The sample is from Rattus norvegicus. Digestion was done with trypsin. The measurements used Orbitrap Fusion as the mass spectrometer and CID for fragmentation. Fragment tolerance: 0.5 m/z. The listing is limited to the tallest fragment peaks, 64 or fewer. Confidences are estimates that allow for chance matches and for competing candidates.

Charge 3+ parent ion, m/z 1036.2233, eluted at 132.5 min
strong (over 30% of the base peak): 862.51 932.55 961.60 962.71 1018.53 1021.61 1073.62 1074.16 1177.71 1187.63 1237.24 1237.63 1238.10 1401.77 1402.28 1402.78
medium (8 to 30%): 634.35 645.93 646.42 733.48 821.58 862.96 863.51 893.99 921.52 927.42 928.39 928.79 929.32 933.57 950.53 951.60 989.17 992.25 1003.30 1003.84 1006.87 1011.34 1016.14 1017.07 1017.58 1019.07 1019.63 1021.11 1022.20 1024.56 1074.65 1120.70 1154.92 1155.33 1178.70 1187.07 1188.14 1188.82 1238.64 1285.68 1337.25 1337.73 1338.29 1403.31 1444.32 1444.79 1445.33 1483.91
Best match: (itraq8)-ETVVEVPQVTWEDIGGLEDVK(itraq8)R
Match confidence: 99%
Modifications: an iTRAQ 8-plex tag on the N-terminus and an iTRAQ 8-plex tag on K21
Theoretical neutral mass: 3105.6808 Da
Precursor mass error: -10.5 ppm
Cleavages seen: 11 of 21
Source protein: Transitional endoplasmic reticulum ATPase (Vcp, P46462)
Position in protein: 466-487
Observed mass: 3105.648 Da
Order taken from the database: T2-V3, P7-V9, T10-D13, G16-L17, D19-R22
Annotation: b6 (961.60); b5 (862.51); y19²⁺ (1237.24); y16²⁺ (1073.62); y5-H2O (932.55); b6 13C (962.71); y8 (1177.71); y18²⁺ (1187.63); y9²⁺ (645.93); y5 (950.53); y4 (821.58); b4 (733.48); b3 (634.35); y8 13C (1178.70); y21²⁺ (1337.25); b9 (1285.68); y7 (1120.70); y5 13C (951.60)